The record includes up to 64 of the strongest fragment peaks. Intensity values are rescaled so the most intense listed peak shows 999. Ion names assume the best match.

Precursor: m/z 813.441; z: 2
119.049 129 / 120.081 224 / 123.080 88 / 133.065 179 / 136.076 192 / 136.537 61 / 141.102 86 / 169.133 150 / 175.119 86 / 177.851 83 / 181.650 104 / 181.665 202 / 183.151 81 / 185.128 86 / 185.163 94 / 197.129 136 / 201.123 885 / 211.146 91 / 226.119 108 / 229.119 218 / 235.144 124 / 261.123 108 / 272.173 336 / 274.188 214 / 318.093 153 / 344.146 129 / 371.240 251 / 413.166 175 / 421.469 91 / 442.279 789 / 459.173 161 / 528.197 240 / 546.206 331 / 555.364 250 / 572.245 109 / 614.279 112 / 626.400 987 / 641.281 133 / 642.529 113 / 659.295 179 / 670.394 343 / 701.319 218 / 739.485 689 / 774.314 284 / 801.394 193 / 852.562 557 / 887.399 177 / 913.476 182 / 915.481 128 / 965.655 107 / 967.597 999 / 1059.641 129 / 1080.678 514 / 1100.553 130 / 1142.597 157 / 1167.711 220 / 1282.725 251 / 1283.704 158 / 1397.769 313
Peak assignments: y2 (272.173); y3 (371.240); y4 (442.279); y5 (555.364); y6 (626.400); y7 (739.485); y8 (852.562); y9 (967.597); y10 (1080.678); y11 (1167.711); y13 (1397.769); b2 (229.119); b3 (344.146); b4 (459.173); b5 (546.206); b6 (659.295); b7 (774.314); b8 (887.399); b5-H2O (528.197); b6-H2O (641.281); a2 (201.123); IA internal (185.128); DDS internal (318.093)
Top hit: DIDDSLDLIAIAVRP
Match probability: 99%
Not ruled out: none in contention
Mods: none | Calculated monoisotopic mass: 1624.8672 Da | Intensity explained: 63% | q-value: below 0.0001 | Protein's organism: Mycobacterium tuberculosis | Stretches of unproven order: D1-I2, R14-P15

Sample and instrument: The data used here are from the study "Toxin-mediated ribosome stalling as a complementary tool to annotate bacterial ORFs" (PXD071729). Material from Mycobacterium tuberculosis H37Rv was analysed. Cleavage enzyme: trypsin. Measurements were performed with Orbitrap Eclipse as the instrument.